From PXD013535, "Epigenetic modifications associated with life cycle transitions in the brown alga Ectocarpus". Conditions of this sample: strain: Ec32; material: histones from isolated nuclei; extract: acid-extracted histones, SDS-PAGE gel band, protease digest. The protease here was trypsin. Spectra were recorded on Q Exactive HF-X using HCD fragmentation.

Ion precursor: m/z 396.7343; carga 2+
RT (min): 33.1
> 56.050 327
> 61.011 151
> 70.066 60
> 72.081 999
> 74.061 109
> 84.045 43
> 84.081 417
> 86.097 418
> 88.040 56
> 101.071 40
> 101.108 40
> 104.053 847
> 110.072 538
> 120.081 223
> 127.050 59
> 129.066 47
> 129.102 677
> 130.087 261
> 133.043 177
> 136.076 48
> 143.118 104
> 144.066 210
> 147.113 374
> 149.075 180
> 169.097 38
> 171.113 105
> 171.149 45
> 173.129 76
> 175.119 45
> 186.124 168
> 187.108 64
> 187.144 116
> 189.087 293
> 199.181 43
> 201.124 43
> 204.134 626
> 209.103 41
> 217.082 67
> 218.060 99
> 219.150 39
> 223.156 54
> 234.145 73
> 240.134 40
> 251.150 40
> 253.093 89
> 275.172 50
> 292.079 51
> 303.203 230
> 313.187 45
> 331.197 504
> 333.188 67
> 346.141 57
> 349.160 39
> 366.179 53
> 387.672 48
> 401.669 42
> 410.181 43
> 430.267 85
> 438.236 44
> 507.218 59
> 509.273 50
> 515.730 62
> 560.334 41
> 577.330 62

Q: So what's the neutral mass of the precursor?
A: Using (m/z − 1.00728) × 2, the mass is 791.454 Da.

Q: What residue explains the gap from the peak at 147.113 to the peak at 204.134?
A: Delta = 57.021; match: glycine (G) (residue mass 57.021).

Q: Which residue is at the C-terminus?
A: The residue is lysine (K).

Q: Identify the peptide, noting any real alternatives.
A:
  VALAYAGK (prob. 99%)

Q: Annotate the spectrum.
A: {"imm. V": 72.081, "y1-H2O+": 129.102, "y2+": 204.134, "imm. L/I": 86.097, "imm. K-NH3": 84.081, "y1+": 147.113, "y1-NH3+": 130.087, "y2-H2O+": 186.124, "b2+": 171.113, "a2+": 143.118, "y2-NH3+": 187.108, "y3+": 275.172, "y5+": 509.273, "imm. Y": 136.076, "y4+": 438.236, "imm. K": 101.108}

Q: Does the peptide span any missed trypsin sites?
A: It has none.

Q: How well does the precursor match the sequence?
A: From the calculated m/z, 396.7343, an error of -0.1 ppm follows.